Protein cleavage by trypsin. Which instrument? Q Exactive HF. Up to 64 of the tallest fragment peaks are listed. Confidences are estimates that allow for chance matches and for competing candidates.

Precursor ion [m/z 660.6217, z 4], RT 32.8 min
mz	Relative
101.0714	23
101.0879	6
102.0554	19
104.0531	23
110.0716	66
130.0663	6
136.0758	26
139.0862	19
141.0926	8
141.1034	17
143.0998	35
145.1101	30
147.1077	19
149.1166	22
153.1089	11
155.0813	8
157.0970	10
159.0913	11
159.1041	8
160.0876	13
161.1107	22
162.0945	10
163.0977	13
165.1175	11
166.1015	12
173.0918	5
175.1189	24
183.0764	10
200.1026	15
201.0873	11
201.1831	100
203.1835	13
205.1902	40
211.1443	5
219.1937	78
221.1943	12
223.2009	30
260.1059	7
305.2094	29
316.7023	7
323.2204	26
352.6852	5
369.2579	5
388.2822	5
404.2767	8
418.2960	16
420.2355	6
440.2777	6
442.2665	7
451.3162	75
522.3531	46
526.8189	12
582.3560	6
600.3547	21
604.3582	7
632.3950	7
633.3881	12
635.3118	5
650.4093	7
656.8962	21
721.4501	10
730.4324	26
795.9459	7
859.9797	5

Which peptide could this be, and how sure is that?
* [+304.2054]-K[+304.2054]WEFIFMQAEAQAK[+304.2054], very strong, 99%

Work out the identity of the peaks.
imm(Q) at 101.07, imm(E) at 102.06, imm(M) at 104.05, imm(W) at 159.09, intact tag at 305.21, b1^2 at 369.26, y1 at 451.32, y2 at 522.35, b3^2 at 526.82, b4^2 at 600.35, y3-NH3 at 633.39, y3 at 650.41, b5^2 at 656.90, y4 at 721.45, b6^2 at 730.43, b7^2 at 795.95, b8^2 at 859.98

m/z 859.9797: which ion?
The peak at m/z 859.9797 is the ion b8^2, which here means the first 8 residues (KWEFIFMQ), charge 2+.

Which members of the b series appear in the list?
b1, b3, b4, b5, b6, b7 and b8.

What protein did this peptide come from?
Regulator of G protein signaling 7a (A0A3Q1FXL0), residues 243 to 256; it is shared, with other genes numbering 1.

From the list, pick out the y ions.
y1, y2, y3 and y4.